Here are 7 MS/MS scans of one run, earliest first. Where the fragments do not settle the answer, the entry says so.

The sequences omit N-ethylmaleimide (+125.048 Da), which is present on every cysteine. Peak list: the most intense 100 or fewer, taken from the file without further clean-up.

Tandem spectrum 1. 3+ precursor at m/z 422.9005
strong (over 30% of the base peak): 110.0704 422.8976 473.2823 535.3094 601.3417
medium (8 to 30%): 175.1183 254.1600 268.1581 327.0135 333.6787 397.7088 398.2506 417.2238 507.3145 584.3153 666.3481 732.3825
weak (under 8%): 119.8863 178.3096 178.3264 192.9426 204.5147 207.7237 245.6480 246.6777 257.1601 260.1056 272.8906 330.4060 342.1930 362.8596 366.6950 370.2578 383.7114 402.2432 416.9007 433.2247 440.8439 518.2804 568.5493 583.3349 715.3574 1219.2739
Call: RLQHMQAQVR (highly likely)
Elemental formula: C52H91N21O14S
Matched intensity: 81%
Identified fragments:
| m/z | ion |
|---|---|
| 110.0704 | imm H |
| 175.1183 | y1 |
| 257.1601 | y2-NH3 |
| 260.1056 | internal MQ |
| 268.1581 | b4++ |
| 333.6787 | b5++ |
| 366.6950 | y6++ |
| 370.2578 | a3 |
| 397.7088 | b6++ |
| 398.2506 | b3 |
| 402.2432 | y3 |
| 416.9007 | parent-H2O+++ |
| 417.2238 | parent-NH3+++ |
| 422.8976 | parent+++ |
| 433.2247 | b7++ |
| 473.2823 | y4 |
| 507.3145 | a4 |
| 518.2804 | b4-NH3 |
| 535.3094 | b4 |
| 584.3153 | y5-NH3 |
| 601.3417 | y5 |
| 666.3481 | b5 |
| 715.3574 | y6-NH3 |
| 732.3825 | y6 |

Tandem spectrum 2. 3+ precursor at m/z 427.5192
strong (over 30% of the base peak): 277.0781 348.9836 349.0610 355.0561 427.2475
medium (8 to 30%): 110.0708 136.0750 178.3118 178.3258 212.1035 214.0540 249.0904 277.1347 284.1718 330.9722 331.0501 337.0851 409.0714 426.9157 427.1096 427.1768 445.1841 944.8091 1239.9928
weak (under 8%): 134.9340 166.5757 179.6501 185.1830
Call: unidentified

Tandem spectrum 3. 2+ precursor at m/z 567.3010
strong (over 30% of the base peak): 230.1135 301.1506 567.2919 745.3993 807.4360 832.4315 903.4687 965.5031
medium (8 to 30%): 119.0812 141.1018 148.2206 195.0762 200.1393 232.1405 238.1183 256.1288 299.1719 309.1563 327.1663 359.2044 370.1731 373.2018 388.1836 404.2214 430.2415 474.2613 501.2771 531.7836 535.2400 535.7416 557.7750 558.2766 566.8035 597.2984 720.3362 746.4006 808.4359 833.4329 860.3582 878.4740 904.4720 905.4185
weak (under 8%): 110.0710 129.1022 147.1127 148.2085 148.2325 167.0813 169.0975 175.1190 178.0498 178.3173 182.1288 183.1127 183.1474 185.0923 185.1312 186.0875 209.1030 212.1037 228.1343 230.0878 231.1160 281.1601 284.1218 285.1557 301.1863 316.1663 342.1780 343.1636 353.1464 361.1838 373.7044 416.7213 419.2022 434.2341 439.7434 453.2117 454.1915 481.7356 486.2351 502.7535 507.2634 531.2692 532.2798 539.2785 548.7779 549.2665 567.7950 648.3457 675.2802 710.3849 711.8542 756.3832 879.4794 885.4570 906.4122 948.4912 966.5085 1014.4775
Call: APSAPLYSTAR (almost certain)
Elemental formula: C50H80N14O16
Matched intensity: 24%
Protein's organism: Rhodotorula toruloides
Identified fragments:
| m/z | ion |
|---|---|
| 141.1018 | a2 |
| 169.0975 | b2 |
| 175.1190 | y1 |
| 228.1343 | a3 |
| 238.1183 | b3-H2O |
| 256.1288 | b3 |
| 299.1719 | a4 |
| 309.1563 | b4-H2O |
| 327.1663 | b4 |
| 404.2214 | y7++ |
| 434.2341 | y4 |
| 439.7434 | y8++ |
| 531.7836 | y10++ |
| 597.2984 | y5 |
| 710.3849 | y6 |
| 807.4360 | y7 |
| 808.4359 | y7 M+1 |
| 878.4740 | y8 |
| 879.4794 | y8 M+1 |
| 965.5031 | y9 |
| 966.5085 | y9 M+1 |

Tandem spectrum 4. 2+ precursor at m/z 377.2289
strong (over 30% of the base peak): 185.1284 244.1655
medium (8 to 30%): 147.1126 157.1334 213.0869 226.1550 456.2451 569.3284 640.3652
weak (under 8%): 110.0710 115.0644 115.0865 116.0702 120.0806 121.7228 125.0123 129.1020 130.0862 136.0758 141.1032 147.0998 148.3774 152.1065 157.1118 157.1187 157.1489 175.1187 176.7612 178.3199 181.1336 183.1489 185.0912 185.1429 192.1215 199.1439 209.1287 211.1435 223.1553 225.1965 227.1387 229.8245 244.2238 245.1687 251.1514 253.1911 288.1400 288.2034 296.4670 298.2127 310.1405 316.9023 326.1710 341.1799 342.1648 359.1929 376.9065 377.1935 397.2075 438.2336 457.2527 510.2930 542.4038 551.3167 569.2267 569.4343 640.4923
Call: IAIPDPK (almost certain)
Elemental formula: C35H60N8O10
Matched intensity: 92%
Identified fragments:
| m/z | ion |
|---|---|
| 129.1020 | y1-H2O |
| 130.0862 | y1-NH3 |
| 147.1126 | y1 |
| 157.1334 | a2 |
| 183.1489 | internal IP-CO |
| 185.0912 | internal PD-CO |
| 185.1284 | b2 |
| 211.1435 | internal IP |
| 213.0869 | internal PD |
| 226.1550 | y2-H2O |
| 227.1387 | y2-NH3 |
| 244.1655 | y2 |
| 245.1687 | y2 M+1 |
| 298.2127 | b3 |
| 310.1405 | internal PDP |
| 326.1710 | internal IPD |
| 341.1799 | y3-H2O |
| 342.1648 | y3-NH3 |
| 359.1929 | y3 |
| 397.2075 | internal AIPD |
| 438.2336 | y4-H2O |
| 456.2451 | y4 |
| 457.2527 | y4 M+1 |
| 510.2930 | b5 |
| 551.3167 | y5-H2O |
| 569.3284 | y5 |
| 640.3652 | y6 |

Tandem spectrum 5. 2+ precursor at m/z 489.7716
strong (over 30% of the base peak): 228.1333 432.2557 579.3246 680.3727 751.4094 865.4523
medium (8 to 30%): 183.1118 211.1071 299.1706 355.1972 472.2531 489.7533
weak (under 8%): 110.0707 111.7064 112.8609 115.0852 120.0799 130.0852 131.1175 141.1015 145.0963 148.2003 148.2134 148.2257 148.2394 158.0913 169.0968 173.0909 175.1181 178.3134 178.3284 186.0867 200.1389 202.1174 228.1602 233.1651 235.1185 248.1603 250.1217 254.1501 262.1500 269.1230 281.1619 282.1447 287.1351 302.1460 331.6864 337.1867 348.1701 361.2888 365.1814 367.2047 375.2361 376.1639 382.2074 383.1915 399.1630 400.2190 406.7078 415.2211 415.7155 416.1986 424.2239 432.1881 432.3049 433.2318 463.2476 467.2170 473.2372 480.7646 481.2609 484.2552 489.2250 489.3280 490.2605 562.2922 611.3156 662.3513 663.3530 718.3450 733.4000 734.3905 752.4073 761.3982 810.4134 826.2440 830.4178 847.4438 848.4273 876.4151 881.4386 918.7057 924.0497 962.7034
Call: VQAFSASLR (about even)
Identified fragments:
| m/z | ion |
|---|---|
| 120.0799 | imm F |
| 158.0913 | y1-NH3 |
| 175.1181 | y1 |
| 200.1389 | a2 |
| 211.1071 | b2-NH3 |
| 228.1333 | b2 |
| 281.1619 | b3-H2O |
| 282.1447 | b3-NH3 |
| 299.1706 | b3 |
| 331.6864 | y6-H2O++ |
| 367.2047 | y7-H2O++ |
| 375.2361 | y3 |
| 480.7646 | parent-H2O++ |
| 662.3513 | y6-H2O |
| 680.3727 | y6 |
| 733.4000 | y7-H2O |
| 734.3905 | y7-NH3 |
| 751.4094 | y7 |
| 752.4073 | y7 M+1 |

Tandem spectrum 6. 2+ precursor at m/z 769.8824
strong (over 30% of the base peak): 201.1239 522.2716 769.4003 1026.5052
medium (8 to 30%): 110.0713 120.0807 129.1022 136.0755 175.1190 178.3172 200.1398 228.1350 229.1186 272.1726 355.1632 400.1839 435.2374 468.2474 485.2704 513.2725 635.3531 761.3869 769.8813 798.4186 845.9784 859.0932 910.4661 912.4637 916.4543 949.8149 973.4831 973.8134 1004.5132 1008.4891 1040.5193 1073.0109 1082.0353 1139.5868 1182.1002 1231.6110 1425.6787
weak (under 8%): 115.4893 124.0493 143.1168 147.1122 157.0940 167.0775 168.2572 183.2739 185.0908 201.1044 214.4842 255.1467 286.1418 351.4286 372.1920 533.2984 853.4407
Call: not identified

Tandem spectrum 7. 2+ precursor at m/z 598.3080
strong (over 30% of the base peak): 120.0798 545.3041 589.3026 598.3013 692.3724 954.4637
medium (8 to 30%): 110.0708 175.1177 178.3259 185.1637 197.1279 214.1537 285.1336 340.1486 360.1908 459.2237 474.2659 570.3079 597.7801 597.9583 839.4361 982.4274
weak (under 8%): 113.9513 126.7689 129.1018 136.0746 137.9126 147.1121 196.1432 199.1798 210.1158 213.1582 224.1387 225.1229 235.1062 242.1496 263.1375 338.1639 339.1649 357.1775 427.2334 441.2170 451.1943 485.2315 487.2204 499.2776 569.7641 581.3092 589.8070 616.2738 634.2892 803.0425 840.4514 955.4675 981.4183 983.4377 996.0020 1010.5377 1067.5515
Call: QLDFFAGLER (almost certain)
Elemental formula: C55H82N14O16
Matched intensity: 55%
Identified fragments:
| m/z | ion |
|---|---|
| 120.0798 | imm F |
| 175.1177 | y1 |
| 214.1537 | a2 |
| 224.1387 | b2-H2O |
| 225.1229 | b2-NH3 |
| 242.1496 | b2 |
| 339.1649 | b3-H2O |
| 340.1486 | b3-NH3 |
| 357.1775 | b3 |
| 474.2659 | y4 |
| 487.2204 | b4-NH3 |
| 545.3041 | y5 |
| 589.3026 | parent-H2O++ |
| 589.8070 | parent-H2O++ M+1 |
| 634.2892 | b5-NH3 |
| 692.3724 | y6 |
| 839.4361 | y7 |
| 954.4637 | y8 |
| 955.4675 | y8 M+1 |
| 1067.5515 | y9 |

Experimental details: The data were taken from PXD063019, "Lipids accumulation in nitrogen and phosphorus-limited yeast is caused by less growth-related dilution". The study covers Yarrowia lipolytica and Rhodotorula toruloides. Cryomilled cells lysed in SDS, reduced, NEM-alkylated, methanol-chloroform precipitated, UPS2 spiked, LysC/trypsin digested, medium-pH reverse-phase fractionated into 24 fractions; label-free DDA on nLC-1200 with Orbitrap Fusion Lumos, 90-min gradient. Sample conditions: strain: IFO0880; material: cells; method: label-free data-dependent acquisition, Orbitrap Fusion Lumos. The proteins underwent trypsin digestion. Peptide fragmentation: HCD.